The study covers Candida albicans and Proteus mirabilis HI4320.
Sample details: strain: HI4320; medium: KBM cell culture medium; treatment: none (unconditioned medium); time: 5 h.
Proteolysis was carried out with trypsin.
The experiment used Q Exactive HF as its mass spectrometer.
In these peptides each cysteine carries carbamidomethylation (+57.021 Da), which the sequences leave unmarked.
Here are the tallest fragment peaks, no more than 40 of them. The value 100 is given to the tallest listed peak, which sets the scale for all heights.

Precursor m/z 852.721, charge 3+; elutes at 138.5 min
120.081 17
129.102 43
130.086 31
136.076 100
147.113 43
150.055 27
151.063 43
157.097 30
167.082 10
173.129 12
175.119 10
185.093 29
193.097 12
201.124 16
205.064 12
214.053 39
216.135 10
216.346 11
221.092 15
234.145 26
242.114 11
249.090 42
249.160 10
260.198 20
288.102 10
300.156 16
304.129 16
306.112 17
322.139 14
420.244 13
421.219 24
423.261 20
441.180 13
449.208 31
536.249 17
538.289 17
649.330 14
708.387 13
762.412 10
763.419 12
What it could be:
#1 TM(ox)GYTVGNFGNHEFNYGLDYLK - very likely
Matched intensity: 51% | Backbone bonds with an ion: 7 of 21 | Protein match: 2',3'-cyclic-nucleotide 2'-phosphodiesterase/3'-nucleotidase (cpdB, B4F2Y1) | Protein positions: 108-129 | Cleavage: one end was not made by the enzyme | Order taken from the database: T1-M2, Y4-Y16, G17-L18
Ions assigned:
147.113,y1
260.198,y2
423.261,y3
538.289,y4
708.387,y6
249.090,b2
306.112,b3
129.102,y1-H2O
130.086,y1-NH3
185.093,b2-CH4SO
242.114,b3-CH4SO
288.102,b3-H2O
304.129,GYT-H2O internal
322.139,GYT internal
120.081,imm. F
136.076,imm. Y